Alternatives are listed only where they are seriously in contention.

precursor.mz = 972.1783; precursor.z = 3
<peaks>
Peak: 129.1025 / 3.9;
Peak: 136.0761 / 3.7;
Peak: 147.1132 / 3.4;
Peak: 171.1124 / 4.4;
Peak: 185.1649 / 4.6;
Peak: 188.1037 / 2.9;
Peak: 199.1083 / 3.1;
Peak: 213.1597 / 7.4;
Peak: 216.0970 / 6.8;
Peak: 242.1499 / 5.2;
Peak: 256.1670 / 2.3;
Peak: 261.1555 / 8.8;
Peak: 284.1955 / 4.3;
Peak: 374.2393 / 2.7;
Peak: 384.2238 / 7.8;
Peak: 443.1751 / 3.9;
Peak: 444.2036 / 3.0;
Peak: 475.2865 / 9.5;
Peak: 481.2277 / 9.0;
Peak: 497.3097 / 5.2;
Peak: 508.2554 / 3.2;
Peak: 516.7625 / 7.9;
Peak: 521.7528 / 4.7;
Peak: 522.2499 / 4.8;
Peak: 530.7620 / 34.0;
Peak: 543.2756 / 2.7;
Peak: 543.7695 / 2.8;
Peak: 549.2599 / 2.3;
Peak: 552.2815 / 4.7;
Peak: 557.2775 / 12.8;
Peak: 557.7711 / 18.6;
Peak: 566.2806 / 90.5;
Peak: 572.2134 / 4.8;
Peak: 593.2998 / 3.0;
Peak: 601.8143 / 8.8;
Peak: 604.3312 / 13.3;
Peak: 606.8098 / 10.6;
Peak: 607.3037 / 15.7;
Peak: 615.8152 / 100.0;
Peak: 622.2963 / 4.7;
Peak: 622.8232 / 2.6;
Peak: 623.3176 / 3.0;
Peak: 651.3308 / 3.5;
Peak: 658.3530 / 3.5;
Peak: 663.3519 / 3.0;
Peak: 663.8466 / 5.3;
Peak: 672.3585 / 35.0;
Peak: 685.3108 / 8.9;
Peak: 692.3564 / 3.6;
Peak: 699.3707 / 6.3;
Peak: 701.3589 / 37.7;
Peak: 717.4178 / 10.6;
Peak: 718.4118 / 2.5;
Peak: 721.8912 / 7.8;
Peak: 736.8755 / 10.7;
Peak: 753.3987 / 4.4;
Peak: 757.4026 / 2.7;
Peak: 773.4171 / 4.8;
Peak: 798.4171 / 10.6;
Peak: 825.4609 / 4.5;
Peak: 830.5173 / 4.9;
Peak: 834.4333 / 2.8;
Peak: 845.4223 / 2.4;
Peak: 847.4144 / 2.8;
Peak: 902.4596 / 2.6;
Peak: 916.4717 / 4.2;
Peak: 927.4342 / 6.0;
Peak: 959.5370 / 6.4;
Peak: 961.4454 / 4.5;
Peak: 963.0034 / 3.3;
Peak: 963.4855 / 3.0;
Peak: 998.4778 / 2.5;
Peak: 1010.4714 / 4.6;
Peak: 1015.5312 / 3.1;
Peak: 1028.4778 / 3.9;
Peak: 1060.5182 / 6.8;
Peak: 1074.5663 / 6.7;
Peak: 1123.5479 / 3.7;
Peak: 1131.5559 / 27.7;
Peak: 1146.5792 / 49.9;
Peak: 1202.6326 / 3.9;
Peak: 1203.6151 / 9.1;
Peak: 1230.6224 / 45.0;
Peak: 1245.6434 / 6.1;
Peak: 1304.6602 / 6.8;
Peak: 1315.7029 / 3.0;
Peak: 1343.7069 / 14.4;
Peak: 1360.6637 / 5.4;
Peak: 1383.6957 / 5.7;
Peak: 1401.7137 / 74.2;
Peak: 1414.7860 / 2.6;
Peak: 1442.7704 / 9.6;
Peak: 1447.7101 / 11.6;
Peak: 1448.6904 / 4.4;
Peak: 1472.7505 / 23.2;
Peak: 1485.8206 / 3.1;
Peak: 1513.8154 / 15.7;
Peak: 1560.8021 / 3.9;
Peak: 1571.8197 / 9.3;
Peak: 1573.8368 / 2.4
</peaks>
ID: NTYSRPQNVAVIVAPTEN(+0.98)ELIETINK (99%)
Molecular formula: C127H208N34O44 | Error: +1.6 ppm | Explained intensity: 77% | Bond coverage: 20 of 25 | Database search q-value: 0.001 | From protein: DUF4837 domain-containing protein (Celly_1342, F0RHC8)
Assigned peaks: 147.1132 (y1), 261.1555 (y2), 374.2393 (y3), 475.2865 (y4), 604.3312 (y5), 717.4178 (y6), 959.5370 (y8), 1074.5663 (y9), 1203.6151 (y10), 1304.6602 (y11), 1401.7137 (y12), 701.3589 (y12 2+), 1472.7505 (y13), 736.8755 (y13 2+), 1571.8197 (y14), 216.0970 (b2), 622.2963 (b5), 847.4144 (b7), 961.4454 (b8), 481.2277 (b8 2+), 1060.5182 (b9), 530.7620 (b9 2+), 1131.5559 (b10), 566.2806 (b10 2+), 1230.6224 (b11), 615.8152 (b11 2+), 1343.7069 (b12), 672.3585 (b12 2+), 1442.7704 (b13), 721.8912 (b13 2+), 1513.8154 (b14), 757.4026 (b14 2+), 129.1025 (y1-H2O), 593.2998 (y10-H2O 2+), 1383.6957 (y12-H2O), 692.3564 (y12-H2O 2+), 834.4333 (y15-NH3 2+), 521.7528 (b9-H2O 2+), 522.2499 (b9-NH3 2+), 557.2775 (b10-H2O 2+), 557.7711 (b10-NH3 2+), 606.8098 (b11-H2O 2+), 607.3037 (b11-NH3 2+), 663.3519 (b12-H2O 2+), 663.8466 (b12-NH3 2+), 188.1037 (a2), 1202.6326 (a11), 1414.7860 (a13), 1485.8206 (a14), 171.1124 (VA internal), 185.1649 (VI-CO internal), 199.1083 (PT internal), 213.1597 (VI internal), 284.1955 (AVI internal), 384.2238 (NVAV internal), 443.1751 (PTEN(+0.98) internal), 508.2554 (TYSR internal), 136.0761 (immonium Y)

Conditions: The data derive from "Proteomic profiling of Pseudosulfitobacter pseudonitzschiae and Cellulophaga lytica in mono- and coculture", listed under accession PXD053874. The study's record names Cellulophaga lytica and Pseudosulfitobacter pseudonitzschiae. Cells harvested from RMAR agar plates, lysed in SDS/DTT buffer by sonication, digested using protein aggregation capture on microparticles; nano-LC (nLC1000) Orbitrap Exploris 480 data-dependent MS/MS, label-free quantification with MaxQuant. Sample details: material: cells from agar colonies; medium: RMAR agar (1.2% agar). Protease used: trypsin. Fragmentation: HCD; instrument: Orbitrap Exploris 480.